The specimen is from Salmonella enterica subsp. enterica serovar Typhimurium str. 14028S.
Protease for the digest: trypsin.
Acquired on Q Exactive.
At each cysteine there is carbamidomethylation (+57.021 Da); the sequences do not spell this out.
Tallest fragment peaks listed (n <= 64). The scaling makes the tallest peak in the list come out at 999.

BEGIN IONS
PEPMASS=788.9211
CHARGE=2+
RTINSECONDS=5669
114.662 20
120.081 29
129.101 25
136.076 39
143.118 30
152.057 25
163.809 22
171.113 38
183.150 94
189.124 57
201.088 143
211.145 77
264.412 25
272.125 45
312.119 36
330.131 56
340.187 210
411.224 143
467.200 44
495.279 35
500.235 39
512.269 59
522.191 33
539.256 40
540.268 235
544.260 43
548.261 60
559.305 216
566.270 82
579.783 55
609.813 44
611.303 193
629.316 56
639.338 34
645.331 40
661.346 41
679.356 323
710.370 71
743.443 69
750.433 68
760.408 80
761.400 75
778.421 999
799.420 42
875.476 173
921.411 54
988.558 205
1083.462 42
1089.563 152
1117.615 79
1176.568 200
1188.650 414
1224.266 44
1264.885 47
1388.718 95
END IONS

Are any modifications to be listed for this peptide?
No reportable modification.

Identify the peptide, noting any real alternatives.
GNHASVIVPIEAEAVA
How sure: confident, 99%

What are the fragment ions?
171.113: y2-18, 183.150: PI-28 internal, 189.124: y2, 201.088: EA internal, 211.145: PI internal, 272.125: AEA internal, 312.119: EAE-18 internal, 330.131: EAE internal, 340.187: PIE internal, 411.224: PIEA internal, 467.200: b5, 540.268: PIEAE internal, 548.261: b6-18, 559.305: b11^2, 566.270: b6, 611.303: PIEAEA internal, 661.346: b7-18, 679.356: b7, 750.433: a8, 760.408: y15^2, 761.400: b8-17, 778.421: b8, 799.420: y8, 875.476: b9, 988.558: b10, 1117.615: b11, 1188.650: b12, 1388.718: b14

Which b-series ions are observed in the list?
b5, b6, b7, b8, b9, b10, b11, b12 and b14.

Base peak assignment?
At m/z 778.421: b8, corresponding to the first 8 residues (GNHASVIV), charge 1+.

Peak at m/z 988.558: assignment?
m/z 988.558, ion b10, the first 10 residues (GNHASVIVPI), charge 1+.